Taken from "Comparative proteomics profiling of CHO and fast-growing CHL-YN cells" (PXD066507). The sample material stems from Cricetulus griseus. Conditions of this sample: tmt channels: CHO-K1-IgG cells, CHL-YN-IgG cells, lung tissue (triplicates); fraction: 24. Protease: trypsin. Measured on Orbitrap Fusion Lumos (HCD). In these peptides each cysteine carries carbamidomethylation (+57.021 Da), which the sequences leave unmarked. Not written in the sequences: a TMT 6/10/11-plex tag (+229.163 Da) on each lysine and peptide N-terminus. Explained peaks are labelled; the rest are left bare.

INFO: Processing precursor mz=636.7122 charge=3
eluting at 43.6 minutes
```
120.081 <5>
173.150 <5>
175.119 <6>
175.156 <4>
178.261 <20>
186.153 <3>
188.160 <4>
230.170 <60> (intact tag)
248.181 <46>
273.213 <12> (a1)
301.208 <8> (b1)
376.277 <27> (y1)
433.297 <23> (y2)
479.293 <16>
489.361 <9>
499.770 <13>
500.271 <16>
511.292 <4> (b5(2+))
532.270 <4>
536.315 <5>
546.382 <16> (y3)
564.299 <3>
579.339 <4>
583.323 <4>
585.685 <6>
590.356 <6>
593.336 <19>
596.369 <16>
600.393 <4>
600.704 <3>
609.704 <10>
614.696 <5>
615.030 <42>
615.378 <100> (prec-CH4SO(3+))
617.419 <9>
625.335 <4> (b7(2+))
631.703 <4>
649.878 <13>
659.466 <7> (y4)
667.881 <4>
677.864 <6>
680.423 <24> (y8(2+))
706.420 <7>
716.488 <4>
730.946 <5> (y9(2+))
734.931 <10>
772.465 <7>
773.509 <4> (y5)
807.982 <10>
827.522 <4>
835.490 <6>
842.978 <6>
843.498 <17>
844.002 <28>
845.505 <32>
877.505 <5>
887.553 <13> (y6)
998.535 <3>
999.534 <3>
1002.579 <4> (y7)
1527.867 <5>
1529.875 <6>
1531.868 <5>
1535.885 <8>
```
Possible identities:
1) AM(ox)TKDNNLLGK, 99%
Molecular formula: C74[13C]12H149N18[15N]3O24S; Bonds covered: 10 of 10